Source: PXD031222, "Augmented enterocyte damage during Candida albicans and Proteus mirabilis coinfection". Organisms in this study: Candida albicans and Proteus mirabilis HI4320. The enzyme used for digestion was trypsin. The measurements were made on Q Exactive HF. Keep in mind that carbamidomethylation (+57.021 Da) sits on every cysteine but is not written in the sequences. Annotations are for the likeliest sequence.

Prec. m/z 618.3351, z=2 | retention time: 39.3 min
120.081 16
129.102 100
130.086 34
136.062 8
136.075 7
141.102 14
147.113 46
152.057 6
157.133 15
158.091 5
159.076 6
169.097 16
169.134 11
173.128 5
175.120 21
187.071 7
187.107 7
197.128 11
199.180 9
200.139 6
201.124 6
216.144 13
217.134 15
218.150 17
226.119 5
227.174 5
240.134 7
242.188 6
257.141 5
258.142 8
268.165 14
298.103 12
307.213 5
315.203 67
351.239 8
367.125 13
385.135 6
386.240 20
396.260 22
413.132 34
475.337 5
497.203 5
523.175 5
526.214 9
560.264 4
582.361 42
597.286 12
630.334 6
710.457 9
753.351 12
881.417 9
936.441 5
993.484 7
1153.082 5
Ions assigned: 147.113 -> y(1), 218.150 -> y(2), 315.203 -> y(3), 386.240 -> y(4), 582.361 -> y(6), 710.457 -> y(7), 298.103 -> b(3), 413.132 -> b(4), 526.214 -> b(5), 129.102 -> y(1)-H2O, 130.086 -> y(1)-NH3, 200.139 -> y(2)-H2O, 201.124 -> y(2)-NH3, 385.135 -> a(4), 240.134 -> int. APA, 268.165 -> int. PVA, 396.260 -> int. KPVA
Hits:
  (-17.03)-QDADLKPVAPAK: 0.99
Elemental formula: C55H90N14O18
Error: -0.1 ppm
Bond coverage: 8 of 11
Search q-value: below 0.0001
Source protein: Negative modulator of initiation of replication (seqA, B4ESN7)
Species: Proteus mirabilis
Precursor neutral mass: 1234.656 Da